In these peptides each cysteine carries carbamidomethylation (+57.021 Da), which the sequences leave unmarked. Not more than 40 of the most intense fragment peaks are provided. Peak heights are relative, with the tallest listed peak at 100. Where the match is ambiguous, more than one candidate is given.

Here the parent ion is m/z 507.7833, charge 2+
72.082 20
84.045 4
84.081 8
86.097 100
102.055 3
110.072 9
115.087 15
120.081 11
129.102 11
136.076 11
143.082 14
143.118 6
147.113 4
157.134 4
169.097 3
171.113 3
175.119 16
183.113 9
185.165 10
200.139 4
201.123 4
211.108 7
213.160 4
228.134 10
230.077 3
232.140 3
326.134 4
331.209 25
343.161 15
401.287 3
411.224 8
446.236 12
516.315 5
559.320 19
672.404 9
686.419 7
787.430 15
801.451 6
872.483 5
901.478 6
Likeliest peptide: LNDLIDGVR (near certain, 99%)
Theoretical neutral mass: 1013.5506 Da
Precursor mass error: +1.5 ppm
Protein: Phosphate import ATP-binding protein PstB (pstB, Q2RM86)
Location: 54-62
Precursor neutral mass: 1013.552 Da
Order not fixed by the main ion series: G7-V8
Peak labels: 72.082 is V immonium | 86.097 is L/I immonium | 175.119 is y1 | 200.139 is a2 | 211.108 is b2-NH3 | 228.134 is b2 | 230.077 is int ND | 326.134 is b3-NH3 | 331.209 is y3 | 343.161 is b3 | 446.236 is y4 | 559.320 is y5 | 672.404 is y6 | 787.430 is y7 | 901.478 is y8

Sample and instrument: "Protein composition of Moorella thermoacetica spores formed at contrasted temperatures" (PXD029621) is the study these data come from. The sample under study is from Moorella thermoacetica ATCC 39073. The study asks how sporulation temperature affects the structure and protein composition of Moorella thermoacetica spores. Spores were produced at the optimal (55 °C) or low-limit (45 °C) temperature, and total spore protein extracts were compared by label-free shotgun proteomics on three biological replicates per temperature. Recorded for this sample: strain: ATCC 39073; material: spores; treatment: sporulation at 55 °C; medium: meat liver agar; extract: total spore protein extract. Proteins were proteolysed with trypsin. Fragmentation by HCD; spectra measured on Exactive Plus.